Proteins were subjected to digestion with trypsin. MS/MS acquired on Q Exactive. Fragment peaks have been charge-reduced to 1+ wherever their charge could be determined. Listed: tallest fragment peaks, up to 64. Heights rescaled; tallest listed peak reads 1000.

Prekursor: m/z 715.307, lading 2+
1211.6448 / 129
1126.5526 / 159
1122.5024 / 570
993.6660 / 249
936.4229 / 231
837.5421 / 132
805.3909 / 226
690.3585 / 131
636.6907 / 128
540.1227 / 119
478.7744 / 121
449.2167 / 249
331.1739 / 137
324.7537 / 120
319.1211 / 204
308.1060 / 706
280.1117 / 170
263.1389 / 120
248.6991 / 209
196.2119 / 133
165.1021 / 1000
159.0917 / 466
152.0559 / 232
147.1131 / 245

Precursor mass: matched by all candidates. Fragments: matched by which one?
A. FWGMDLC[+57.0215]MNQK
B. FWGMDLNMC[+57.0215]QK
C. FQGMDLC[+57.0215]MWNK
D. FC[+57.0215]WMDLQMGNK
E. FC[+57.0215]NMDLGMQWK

Option D. b and y ions matched to peaks: 1 for A, 1 for B, 1 for C, 7 for D and 3 for E.

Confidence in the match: 99%
Fragment annotation:
m/z 147.11: y1
m/z 159.09: immonium W
m/z 280.11: a2
m/z 308.11: b2
m/z 449.22: y4
m/z 690.36: y6
m/z 805.39: y7
m/z 936.42: y8
m/z 1122.50: y9